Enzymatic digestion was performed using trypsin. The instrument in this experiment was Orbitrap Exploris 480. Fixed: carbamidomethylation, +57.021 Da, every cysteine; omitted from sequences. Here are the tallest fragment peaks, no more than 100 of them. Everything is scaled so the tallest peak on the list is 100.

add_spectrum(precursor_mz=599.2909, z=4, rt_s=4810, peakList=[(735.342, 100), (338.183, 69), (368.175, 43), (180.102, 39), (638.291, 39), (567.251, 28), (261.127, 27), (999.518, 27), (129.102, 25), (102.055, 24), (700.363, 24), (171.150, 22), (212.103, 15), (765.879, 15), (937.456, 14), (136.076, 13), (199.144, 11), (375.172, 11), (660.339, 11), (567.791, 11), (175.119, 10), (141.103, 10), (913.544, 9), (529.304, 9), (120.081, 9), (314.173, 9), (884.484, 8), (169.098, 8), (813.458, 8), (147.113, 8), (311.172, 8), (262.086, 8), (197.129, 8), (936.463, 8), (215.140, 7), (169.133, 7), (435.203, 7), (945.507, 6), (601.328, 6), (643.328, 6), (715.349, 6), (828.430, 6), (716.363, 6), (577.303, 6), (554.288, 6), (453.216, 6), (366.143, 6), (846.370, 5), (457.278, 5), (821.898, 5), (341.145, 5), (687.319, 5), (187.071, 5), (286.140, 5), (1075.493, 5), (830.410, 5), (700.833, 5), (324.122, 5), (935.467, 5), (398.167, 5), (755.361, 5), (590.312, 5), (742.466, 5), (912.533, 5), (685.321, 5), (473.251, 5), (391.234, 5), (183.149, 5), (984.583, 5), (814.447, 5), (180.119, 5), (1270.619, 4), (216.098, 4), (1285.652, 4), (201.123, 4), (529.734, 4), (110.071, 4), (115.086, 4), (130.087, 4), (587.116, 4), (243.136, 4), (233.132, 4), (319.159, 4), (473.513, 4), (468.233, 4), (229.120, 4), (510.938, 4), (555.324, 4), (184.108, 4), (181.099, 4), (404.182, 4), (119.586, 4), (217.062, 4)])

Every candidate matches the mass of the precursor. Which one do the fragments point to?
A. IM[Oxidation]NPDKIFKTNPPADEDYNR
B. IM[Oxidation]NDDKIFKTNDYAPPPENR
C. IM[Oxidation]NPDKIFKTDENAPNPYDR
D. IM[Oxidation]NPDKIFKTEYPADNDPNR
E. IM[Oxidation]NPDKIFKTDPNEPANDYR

Answer: E
The b and y ion matches total 6 for A, 3 for B, 8 for C, 5 for D and 15 for E.

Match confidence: 99%
What each peak is: y_1 (175.119), y_2 (338.183), y_3 (453.216), y_4 (567.251), y_5 (638.291), y_6 (735.342), y_6^2+ (368.175), y_9 (1075.493), b_2 (261.127), b_3 (375.172), b_6 (715.349), b_7 (828.430), b_11^2+ (660.339), b_13^2+ (765.879), b_14^2+ (830.410), y_3-H2O (435.203), y_7-H2O (846.370), y_9-NH3^2+ (529.734), b_2-CH4SO (197.129), b_3-CH4SO (311.172), b_14-NH3^2+ (821.898), a_2 (233.132), internal-PA-CO (141.103), internal-PA (169.098), internal-NP-CO (184.108), internal-NP (212.103), internal-M[Oxidation]N (262.086), internal-PNE (341.145), internal-PAND (398.167), imm(E) (102.055), imm(F) (120.081), imm(Y) (136.076)